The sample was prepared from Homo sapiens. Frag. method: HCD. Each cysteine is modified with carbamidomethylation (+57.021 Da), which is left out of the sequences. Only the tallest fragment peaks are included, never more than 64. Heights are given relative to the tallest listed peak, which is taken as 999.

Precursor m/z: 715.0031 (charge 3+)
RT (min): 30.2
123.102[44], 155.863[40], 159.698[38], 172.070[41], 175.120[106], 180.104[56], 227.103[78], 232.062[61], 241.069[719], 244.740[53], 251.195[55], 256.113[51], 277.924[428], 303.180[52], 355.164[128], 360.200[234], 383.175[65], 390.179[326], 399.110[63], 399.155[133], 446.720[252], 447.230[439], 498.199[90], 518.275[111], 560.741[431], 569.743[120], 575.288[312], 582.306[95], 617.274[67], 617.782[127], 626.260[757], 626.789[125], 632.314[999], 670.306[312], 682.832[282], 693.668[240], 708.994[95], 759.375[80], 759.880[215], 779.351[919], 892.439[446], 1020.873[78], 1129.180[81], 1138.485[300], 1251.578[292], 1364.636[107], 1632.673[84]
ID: HSGSEQPEQTGLLM(+15.99)GGASGGAR (high)
Modifications: oxidation on M14; Elemental formula: C85H139N29O34S; Precursor error: +5.4 ppm; Matched intensity: 73%; Bonds covered: 13 of 21; Organism: Homo sapiens; Order not shown by the fragments: H1-E5, P7-Q9, T10-G11, G20-A21
Annotated peaks:
* 175.120 = y1+
* 227.103 = int(PE)
* 303.180 = y3+
* 355.164 = int(EQP)
* 360.200 = y4+
* 390.179 = y9++
* 446.720 = y10++
* 447.230 = y5+
* 498.199 = b5+
* 518.275 = y6+
* 560.741 = b11-H2O++
* 569.743 = b11++
* 575.288 = y7+
* 582.306 = y13++
* 617.274 = b12-H2O++
* 617.782 = b12-NH3++
* 626.260 = b6+
* 632.314 = y8+
* 682.832 = b13++
* 693.668 = p-CH4SO+++
* 708.994 = p-H2O+++
* 759.375 = y16++
* 779.351 = y9+
* 892.439 = y10+
* 1138.485 = b11+
* 1251.578 = b12+
* 1364.636 = b13+